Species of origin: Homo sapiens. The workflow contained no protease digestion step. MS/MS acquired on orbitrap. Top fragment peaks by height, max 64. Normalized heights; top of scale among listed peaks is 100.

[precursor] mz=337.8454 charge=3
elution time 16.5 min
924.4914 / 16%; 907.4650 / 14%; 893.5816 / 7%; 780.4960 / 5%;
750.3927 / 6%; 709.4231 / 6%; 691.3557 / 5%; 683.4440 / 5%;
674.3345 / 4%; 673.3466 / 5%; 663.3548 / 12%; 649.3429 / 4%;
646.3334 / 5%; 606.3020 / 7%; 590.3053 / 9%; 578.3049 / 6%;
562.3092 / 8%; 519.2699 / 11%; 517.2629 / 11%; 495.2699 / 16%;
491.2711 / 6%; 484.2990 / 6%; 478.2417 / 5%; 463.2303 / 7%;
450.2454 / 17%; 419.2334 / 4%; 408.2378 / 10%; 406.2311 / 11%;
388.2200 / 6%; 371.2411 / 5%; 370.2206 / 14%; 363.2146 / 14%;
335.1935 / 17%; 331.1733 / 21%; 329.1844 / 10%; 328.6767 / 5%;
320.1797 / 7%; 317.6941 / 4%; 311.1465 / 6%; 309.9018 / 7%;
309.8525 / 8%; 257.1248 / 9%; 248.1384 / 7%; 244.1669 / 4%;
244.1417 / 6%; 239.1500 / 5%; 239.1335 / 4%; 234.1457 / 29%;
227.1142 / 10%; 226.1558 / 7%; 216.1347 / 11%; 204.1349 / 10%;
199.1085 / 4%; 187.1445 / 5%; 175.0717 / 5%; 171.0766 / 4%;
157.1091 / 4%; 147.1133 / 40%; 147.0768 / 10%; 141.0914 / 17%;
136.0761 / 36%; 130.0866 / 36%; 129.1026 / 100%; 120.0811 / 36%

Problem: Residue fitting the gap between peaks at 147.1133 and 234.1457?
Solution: The gap amounts to 87.0324; the matching residue is serine (S) at residue mass 87.0320.

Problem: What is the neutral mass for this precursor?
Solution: Neutral mass = 3 × (m/z − 1.00728) = 1010.514 Da.

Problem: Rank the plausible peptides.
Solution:
- SSRFQATSK | confident

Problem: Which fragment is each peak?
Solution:
imm(F): 120.0811
y1-H2O: 129.1026
y1-NH3: 130.0866
a2: 147.0768
y1: 147.1133
b2: 175.0717
y2-H2O: 216.1347
y2: 234.1457
b3: 331.1733
y3: 335.1935
y4-H2O: 388.2200
y4: 406.2311
y7(2+): 419.2334
a4: 450.2454
b4: 478.2417
y5-NH3: 517.2629
SRFQ internal: 519.2699
a5: 578.3049
b5: 606.3020
y8-NH3: 907.4650
y8: 924.4914